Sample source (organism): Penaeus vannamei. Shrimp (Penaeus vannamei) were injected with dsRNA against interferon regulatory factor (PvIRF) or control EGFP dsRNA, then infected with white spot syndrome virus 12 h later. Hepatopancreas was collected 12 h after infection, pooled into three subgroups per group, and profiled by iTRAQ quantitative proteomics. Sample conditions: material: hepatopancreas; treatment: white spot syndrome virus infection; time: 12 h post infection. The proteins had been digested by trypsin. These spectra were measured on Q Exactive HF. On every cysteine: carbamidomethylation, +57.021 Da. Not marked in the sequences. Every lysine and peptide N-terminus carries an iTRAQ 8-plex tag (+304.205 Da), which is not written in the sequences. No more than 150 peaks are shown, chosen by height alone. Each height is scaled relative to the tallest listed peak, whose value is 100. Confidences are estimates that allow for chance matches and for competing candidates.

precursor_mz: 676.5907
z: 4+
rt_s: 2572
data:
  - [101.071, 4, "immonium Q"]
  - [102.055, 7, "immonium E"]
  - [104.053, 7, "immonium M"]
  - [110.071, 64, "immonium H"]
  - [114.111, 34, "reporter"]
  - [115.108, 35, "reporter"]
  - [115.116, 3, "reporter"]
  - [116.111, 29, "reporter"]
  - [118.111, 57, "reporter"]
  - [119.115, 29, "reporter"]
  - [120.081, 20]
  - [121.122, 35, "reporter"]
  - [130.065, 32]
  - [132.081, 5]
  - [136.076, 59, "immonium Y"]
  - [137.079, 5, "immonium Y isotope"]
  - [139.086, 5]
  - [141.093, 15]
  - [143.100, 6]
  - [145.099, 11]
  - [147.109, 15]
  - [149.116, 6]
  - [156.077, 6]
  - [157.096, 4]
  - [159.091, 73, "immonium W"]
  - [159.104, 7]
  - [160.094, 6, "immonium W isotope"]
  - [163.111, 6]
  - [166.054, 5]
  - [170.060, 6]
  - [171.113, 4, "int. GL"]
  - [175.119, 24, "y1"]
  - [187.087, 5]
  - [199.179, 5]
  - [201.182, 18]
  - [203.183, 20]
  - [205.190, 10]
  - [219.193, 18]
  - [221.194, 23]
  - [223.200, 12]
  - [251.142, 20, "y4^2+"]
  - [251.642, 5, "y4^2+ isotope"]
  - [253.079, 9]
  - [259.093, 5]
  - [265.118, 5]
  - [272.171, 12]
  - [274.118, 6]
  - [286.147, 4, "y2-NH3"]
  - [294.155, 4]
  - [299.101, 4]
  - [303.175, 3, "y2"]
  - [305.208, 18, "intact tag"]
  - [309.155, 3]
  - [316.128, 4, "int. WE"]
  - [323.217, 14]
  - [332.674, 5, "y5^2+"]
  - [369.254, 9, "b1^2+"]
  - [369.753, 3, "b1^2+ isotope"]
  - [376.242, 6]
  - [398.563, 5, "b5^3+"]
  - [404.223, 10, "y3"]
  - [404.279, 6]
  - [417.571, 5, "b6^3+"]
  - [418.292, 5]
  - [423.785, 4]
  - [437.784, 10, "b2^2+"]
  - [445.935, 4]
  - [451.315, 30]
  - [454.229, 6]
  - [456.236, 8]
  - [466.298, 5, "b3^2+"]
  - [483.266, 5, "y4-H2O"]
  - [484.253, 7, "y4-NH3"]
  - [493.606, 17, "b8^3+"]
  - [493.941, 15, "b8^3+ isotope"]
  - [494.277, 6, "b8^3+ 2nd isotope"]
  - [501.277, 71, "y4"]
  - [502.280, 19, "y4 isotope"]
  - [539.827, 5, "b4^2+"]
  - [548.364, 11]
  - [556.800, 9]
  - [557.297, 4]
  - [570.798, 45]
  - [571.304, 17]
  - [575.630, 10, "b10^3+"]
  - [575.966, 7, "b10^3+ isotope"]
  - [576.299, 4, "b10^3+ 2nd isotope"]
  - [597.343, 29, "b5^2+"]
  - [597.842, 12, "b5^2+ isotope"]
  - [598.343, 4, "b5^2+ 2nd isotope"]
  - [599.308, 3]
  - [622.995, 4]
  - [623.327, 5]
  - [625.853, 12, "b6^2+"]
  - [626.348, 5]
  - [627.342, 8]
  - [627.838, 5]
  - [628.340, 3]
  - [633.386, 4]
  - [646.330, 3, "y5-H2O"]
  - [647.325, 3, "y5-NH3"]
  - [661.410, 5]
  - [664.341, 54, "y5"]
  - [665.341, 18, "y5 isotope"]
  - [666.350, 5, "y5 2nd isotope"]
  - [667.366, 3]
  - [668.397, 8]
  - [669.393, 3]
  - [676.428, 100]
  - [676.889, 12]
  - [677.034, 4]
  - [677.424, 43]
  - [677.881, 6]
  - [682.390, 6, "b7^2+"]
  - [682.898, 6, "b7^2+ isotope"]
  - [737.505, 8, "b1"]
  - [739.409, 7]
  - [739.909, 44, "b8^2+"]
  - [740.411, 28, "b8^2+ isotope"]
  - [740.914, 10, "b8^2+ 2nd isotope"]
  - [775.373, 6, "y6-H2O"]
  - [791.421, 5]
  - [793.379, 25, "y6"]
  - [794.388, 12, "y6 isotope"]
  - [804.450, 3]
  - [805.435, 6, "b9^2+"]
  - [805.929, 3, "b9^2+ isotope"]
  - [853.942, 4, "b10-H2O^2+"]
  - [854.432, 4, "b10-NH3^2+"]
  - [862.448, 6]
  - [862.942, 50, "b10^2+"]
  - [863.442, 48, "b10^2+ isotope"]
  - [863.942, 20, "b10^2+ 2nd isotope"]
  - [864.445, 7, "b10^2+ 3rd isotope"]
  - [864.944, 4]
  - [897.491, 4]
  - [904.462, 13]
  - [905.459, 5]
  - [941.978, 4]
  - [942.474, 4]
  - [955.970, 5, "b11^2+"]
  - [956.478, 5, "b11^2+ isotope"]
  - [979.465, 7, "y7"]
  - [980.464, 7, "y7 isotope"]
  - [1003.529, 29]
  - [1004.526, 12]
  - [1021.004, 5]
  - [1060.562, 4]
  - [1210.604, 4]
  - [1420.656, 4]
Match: KHGFDGLDMDWEYPTQR
Chance of being right: 99%
PTMs: only the fixed ones; Molecular formula: C107[13C]14H179N31[15N]2O35S; Error: -1.3 ppm; Intensity explained: 60%; Observed mass: 2702.334 Da; Residues whose order the peaks leave open: none